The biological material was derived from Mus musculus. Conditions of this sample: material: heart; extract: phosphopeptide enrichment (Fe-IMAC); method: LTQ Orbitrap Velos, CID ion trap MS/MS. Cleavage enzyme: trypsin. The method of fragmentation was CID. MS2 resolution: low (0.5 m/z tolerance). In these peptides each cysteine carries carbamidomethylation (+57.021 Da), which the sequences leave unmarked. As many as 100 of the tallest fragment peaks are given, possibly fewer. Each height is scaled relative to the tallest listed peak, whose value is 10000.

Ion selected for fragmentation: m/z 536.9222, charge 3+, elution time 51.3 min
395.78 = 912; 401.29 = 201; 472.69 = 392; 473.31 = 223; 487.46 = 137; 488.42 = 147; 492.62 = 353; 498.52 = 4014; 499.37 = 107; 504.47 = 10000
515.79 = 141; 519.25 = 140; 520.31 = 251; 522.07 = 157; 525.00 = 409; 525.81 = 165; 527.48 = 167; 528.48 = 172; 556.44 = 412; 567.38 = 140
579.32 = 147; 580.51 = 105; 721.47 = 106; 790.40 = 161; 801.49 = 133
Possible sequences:
  ERVIS[Phospho]PGPNFQER | 0.90
Formula: C66H106N21O24P
Error: -0.6 ppm
Share of listed intensity explained: 84%
Bonds covered: 3 of 12
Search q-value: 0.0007
Fragment assignments:
mz,ion
504.47,p-H3PO4+++
498.52,b4
395.78,y6++
556.44,y9++
472.69,y8++
401.29,b7-H2O++
499.37,b4 iso1
721.47,b7-H3PO4